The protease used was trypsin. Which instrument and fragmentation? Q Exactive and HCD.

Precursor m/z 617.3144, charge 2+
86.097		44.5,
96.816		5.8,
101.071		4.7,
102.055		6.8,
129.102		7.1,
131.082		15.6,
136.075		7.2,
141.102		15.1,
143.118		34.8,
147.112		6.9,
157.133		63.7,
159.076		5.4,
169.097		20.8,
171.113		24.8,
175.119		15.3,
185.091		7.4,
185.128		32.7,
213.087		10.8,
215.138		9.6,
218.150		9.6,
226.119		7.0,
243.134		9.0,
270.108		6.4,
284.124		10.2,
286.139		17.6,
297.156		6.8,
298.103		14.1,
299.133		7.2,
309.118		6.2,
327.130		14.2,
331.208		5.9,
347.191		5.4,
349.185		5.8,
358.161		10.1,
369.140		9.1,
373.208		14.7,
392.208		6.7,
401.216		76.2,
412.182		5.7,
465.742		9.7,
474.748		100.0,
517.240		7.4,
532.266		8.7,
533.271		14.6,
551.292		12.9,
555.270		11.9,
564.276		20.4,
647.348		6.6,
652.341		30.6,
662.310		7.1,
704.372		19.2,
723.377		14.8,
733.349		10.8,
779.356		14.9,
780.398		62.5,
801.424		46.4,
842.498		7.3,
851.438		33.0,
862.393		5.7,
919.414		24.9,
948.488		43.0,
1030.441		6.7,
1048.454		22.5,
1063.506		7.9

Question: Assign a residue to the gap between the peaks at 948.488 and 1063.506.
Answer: The separation is 115.018, consistent with aspartate (D) at residue mass 115.027.

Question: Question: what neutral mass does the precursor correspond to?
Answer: 1232.614 Da. Working: subtract the proton mass 1.00728 from the m/z, then multiply by 2.

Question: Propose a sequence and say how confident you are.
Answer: GLDPAGATGYGVR, probability 0.99

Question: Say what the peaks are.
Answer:
imm L/I: 86.097
internal TG-CO: 131.082
imm Y: 136.075
internal PA-CO: 141.102
a2+: 143.118
internal TG: 159.076
internal PA: 169.097
b2+: 171.113
y1+: 175.119
internal DP-CO: 185.091
internal DP: 213.087
internal PAG: 226.119
internal DPA: 284.124
b3+: 286.139
internal PAGA: 297.156
y3+: 331.208
y10-H2O++: 465.742
y10++: 474.748
y11++: 532.266
y5+: 551.292
b7-H2O+: 564.276
y6+: 652.341
y7+: 723.377
y8+: 780.398
y9+: 851.438
y10+: 948.488
y11+: 1063.506
Apparently also in the isolation window: ALEGEAEWEAK, 2+, precursor 616.79. Ions: y1+ 147.112, b2+ 185.128, y2+ 218.150, y3+ 347.191, y4+ 533.271, y5+ 662.310, y6+ 733.349, y7+ 862.393, y8+ 919.414, y9+ 1048.454